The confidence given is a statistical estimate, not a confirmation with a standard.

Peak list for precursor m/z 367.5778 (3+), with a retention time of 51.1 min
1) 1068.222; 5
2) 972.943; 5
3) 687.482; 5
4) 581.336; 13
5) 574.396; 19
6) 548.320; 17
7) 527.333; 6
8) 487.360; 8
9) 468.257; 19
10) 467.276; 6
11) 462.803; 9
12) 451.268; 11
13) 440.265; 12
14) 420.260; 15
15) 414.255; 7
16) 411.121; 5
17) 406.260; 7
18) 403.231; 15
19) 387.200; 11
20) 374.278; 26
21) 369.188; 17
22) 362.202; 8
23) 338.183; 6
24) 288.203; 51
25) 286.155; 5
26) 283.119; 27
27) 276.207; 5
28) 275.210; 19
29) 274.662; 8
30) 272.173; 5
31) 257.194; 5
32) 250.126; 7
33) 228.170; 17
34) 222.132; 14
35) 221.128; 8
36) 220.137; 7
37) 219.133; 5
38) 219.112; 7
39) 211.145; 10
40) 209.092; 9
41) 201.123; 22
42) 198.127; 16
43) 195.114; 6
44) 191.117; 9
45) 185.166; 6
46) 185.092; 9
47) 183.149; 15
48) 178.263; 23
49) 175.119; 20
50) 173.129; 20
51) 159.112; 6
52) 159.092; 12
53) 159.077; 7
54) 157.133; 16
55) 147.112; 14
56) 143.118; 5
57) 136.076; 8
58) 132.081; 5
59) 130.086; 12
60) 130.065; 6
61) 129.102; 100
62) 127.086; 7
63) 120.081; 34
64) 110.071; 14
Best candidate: KVWLSIVKK
Assignment confidence: almost certain, 99%
Modifications: none | Elemental formula: C54H93N13O11 | Calculated mass: 1099.7118 Da | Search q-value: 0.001 | Protein match: Chromatin-remodeling ATPase INO80 (INO80, Q9ULG1) | Location: 279-287 | Order not fixed by the main ion series: K1-V2
Peak annotations:
  129.102 y1-H2O
  130.086 y1-NH3
  147.112 y1
  159.092 Imm-W
  211.145 b2-NH3
  228.170 b2
  275.210 y2
  374.278 y3
  414.255 b3
  487.360 y4
  527.333 b4
  574.396 y5
  687.482 y6

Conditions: Biological source: Homo sapiens. Conditions of this sample: clinical group: acute myeloid leukemia; extract: HLA-bound peptides (immunoprecipitation). Measurement was carried out with no protease digestion. Note that fragmentation was by HCD.